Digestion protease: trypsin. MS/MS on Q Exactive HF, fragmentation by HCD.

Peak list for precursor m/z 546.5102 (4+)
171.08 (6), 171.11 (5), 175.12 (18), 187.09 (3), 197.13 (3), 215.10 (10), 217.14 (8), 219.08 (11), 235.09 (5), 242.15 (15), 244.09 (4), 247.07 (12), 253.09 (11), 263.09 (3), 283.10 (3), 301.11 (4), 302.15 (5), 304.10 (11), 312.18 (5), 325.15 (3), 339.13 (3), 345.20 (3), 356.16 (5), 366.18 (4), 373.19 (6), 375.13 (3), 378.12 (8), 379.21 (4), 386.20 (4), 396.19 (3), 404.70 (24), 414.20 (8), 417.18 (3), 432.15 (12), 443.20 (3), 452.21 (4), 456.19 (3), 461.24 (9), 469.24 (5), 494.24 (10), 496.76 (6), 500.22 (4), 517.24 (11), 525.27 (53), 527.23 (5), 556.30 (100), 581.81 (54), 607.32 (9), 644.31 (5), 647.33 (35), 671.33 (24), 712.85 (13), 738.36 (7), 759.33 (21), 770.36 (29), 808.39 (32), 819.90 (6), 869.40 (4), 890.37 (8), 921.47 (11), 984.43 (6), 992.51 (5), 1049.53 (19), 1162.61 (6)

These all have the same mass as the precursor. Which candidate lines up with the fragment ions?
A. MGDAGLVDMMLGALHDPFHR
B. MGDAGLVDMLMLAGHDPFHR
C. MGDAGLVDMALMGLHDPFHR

Which one? A, MGDAGLVDMMLGALHDPFHR. A count of matched b and y ions gives 24 for A, 18 for B and 18 for C.

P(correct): 0.99
Fragment assignments: internal-GL 171.11, y1 175.12, internal-VD 215.10, internal-DM-28 219.08, internal-MM-28 235.09, internal-AGL 242.15, internal-GDA 244.09, internal-DM 247.07, internal-HD 253.09, internal-MM 263.09, internal-GDAG 301.11, internal-MLG 302.15, b3 304.10, y2 312.18, internal-LHD 366.18, internal-MLGA 373.19, b4 375.13, internal-DMM 378.12, internal-GALH 379.21, y6^2 404.70, b5 432.15, y7^2 461.24, y8^2 496.76, y9^2 525.27, b6-18 527.23, y4 556.30, y10^2 581.81, b7 644.31, y11^2 647.33, y5 671.33, y12^2 712.85, b8 759.33, y13^2 770.36, y6 808.39, y14^2 819.90, b9 890.37, y7 921.47, y8 992.51, y9 1049.53, y10 1162.61